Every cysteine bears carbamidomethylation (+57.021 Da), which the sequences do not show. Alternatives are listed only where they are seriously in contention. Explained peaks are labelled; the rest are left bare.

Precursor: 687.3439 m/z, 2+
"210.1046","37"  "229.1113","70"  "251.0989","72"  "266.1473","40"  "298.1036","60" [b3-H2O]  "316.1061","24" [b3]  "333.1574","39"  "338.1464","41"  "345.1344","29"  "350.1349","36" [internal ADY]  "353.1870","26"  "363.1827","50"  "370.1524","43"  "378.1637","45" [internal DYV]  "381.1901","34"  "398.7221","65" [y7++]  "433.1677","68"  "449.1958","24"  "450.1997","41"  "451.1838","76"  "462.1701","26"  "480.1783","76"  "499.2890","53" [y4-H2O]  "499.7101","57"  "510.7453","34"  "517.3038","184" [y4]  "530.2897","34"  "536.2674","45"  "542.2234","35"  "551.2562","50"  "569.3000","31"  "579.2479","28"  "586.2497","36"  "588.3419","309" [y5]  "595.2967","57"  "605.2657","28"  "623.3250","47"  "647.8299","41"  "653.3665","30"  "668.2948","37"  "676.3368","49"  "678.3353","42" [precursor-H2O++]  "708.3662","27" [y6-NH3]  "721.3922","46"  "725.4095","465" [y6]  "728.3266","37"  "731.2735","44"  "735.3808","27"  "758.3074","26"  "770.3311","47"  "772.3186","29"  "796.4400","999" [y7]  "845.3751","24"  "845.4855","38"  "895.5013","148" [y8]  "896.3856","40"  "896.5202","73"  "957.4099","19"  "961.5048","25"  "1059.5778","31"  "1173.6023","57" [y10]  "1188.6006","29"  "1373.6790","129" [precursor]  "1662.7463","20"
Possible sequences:
1. EADYVAHATQLR	confident
Modifications: none
Elemental formula: C59H92N18O20
Calculated mass: 1372.6735 Da
Matched intensity: 57%
Bond coverage: 7 of 11
Neutral mass: 1372.673 Da

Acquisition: Source species: Mus musculus. The sample: material: sperm from caudal epididymis; time: 8 weeks old; multiplexed genotypes: Tmem232 knockout and wild type. Cleaved with trypsin. The peptides were measured on timsTOF Pro. Processing: isotope clusters collapsed and converted to charge 1; other peaks left as measured.